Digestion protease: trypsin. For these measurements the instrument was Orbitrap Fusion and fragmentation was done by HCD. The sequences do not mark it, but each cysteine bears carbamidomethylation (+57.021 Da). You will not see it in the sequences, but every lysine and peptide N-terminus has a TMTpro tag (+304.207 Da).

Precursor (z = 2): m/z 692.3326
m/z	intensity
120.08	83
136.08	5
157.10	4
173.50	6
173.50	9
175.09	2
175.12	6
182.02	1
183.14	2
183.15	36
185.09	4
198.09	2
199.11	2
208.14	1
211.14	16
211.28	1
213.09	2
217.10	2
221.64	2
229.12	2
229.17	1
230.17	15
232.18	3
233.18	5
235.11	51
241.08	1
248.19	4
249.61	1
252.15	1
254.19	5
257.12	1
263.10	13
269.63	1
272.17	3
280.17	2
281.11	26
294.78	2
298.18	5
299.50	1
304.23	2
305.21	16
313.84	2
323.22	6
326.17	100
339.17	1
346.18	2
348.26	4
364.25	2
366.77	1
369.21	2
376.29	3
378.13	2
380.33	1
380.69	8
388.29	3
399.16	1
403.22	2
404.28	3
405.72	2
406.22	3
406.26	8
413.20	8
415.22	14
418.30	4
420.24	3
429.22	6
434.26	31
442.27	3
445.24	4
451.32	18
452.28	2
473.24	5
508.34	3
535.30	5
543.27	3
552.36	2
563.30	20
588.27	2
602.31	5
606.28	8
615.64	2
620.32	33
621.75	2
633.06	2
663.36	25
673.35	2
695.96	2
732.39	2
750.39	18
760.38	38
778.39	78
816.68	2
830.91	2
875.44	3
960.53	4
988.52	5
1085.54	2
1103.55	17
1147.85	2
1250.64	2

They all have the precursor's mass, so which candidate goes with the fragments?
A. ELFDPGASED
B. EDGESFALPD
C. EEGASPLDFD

Candidate C. The b and y ions that match come to 2 for A, 3 for B and 9 for C.

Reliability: secure
Fragment annotation:
326.17	int(PLD)
120.08	Imm-F
778.39	b5
760.38	b5-H2O
183.15	int(PL-CO)
620.32	b3
434.26	b1
281.11	y2
563.30	b2
750.39	a5
1103.55	b8
211.14	int(PL)
305.21	intact tag
263.10	y2-H2O
413.20	int(SPLD)
606.28	y5
406.26	a1
473.24	int(PLDF)
988.52	b7
298.18	int(SPL)
535.30	a2
602.31	b3-H2O
960.53	a7
157.10	int(SP-CO)
185.09	int(SP)
875.44	b6
280.17	int(SPL-H2O)
1085.54	b8-H2O
229.12	int(LD)
588.27	y5-H2O
673.35	b4-H2O
378.13	y3-H2O
369.21	int(ASPL)